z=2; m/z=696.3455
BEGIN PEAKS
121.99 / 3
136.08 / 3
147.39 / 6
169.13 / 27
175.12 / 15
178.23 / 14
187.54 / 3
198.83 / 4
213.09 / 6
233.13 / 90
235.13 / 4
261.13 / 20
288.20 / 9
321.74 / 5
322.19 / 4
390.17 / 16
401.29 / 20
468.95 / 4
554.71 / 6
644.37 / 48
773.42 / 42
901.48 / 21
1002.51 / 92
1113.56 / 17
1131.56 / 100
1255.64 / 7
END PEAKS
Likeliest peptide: M[Oxidation]IETQEGADILR 0.99
Mods: oxidation on M1 | Formula: C57H98N16O22S | Theoretical neutral mass: 1390.6762 Da | Share of listed intensity explained: 83% | Backbone bonds with an ion: 8 of 11 | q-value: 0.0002 | Source protein: Ubiquinone biosynthesis protein COQ4 homolog, mitochondrial (LOC113492579, A0A7E5VCA7) | Location: 82-93 | Species: Trichoplusia ni
What each peak is:
- y1, 175.12
- y2, 288.20
- y3, 401.29
- y6, 644.37
- y7, 773.42
- y8, 901.48
- y9, 1002.51
- y10, 1131.56
- b2, 261.13
- b3, 390.17
- y10-H2O, 1113.56
- a2, 233.13

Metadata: Organisms in this study: Spodoptera frugiperda and Trichoplusia ni. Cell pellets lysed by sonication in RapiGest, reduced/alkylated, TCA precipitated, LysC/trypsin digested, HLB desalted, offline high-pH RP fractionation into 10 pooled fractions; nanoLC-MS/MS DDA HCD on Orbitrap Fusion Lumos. Conditions of this sample: strain: High Five; material: cells; extract: tryptic peptides, high pH reversed-phase prefractionated; method: MaxQuant Andromeda peak list, HCD FTMS. Protease for the digest: trypsin. These are deconvoluted peaks, so an ion of higher charge, the precursor included, can appear at its 1+ m/z.